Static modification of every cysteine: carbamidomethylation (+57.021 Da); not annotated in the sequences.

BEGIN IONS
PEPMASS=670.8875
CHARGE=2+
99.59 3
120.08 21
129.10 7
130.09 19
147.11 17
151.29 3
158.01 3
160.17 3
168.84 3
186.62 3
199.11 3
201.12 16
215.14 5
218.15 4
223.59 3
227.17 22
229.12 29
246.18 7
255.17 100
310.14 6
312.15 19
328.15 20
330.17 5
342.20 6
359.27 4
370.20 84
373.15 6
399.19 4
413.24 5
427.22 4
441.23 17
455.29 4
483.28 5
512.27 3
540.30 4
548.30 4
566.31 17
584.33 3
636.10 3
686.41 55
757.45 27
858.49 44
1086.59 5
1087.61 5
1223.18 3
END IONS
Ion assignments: y1-H2O = 129.10, y1-NH3 = 130.09, y1 = 147.11, int PT = 199.11, int ID-CO = 201.12, int LT = 215.14, a2 = 227.17, int ID = 229.12, y2 = 246.18, b2 = 255.17, int PTE-H2O = 310.14, int DLT-H2O = 312.15, int PTE = 328.15, int DLT = 330.17, a3 = 342.20, y3 = 359.27, b3 = 370.20, int APTE = 399.19, int PTEI = 441.23, a4 = 455.29, b4 = 483.28, int PTEIV = 540.30, b5-H2O = 566.31, b5 = 584.33, y6 = 686.41, y7 = 757.45, y8 = 858.49
Peptide candidates: {"(fo)-LIDLTAPTEIVK": 0.85}
PTMs: formylation on the N-terminus; Error: +0.4 ppm; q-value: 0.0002; Species: Sordaria macrospora; Order not shown by the fragments: L1-I2, P7-E9

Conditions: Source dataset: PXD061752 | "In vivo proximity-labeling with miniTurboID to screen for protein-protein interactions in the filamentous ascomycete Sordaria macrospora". The specimen is from Sordaria macrospora. Mycelium grown 3 days in BMM, biotin pulse; lysis, Strep-Tactin affinity capture of biotinylated proteins, SDS-PAGE, in-gel trypsin digestion, C18 StageTips; nanoLC C18 on Q Exactive HF, data-dependent top10 HCD; MaxQuant LFQ. Recorded for this sample: material: mycelium, biotin affinity-enriched proteins; medium: Biomalt maize medium. Enzyme: trypsin. Acquired on Q Exactive HF. The peak lists were processed by MaxQuant, which moves fragments of known charge to their 1+ m/z.